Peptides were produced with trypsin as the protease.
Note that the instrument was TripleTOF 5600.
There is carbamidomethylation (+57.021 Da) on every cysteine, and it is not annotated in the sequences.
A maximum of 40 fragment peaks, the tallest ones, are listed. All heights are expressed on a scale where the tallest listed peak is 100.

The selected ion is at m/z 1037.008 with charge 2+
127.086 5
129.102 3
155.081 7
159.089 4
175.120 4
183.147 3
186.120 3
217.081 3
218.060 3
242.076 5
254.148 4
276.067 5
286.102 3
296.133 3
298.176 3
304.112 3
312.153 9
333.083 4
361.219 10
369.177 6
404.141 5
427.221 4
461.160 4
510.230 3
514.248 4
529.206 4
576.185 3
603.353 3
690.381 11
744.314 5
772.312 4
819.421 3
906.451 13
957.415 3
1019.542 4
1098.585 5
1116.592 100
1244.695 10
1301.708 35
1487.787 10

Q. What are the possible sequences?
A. GPVDCGWGKPISESLESVR
Estimated confidence: 99%

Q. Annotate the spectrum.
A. 1116.59 y10; 1301.71 y12; 906.45 y8; 690.38 y6; 361.22 y3; 1487.79 y13; 1244.70 y11; 155.08 b2; 369.18 b4; 1098.59 y10-H2O; 276.07 internal DC; 404.14 internal CGW; 127.09 a2; 744.31 a7; 159.09 imm. W; 1019.54 y9; 254.15 b3; 461.16 internal CGWG; 529.21 b5; 427.22 internal PISE; 772.31 b7; 175.12 y1; 514.25 internal PISES; 957.42 b9; 286.10 internal SES-H2O; 217.08 internal SE; 218.06 internal CG; 298.18 internal PIS; 304.11 internal SES; 819.42 y7; 603.35 y5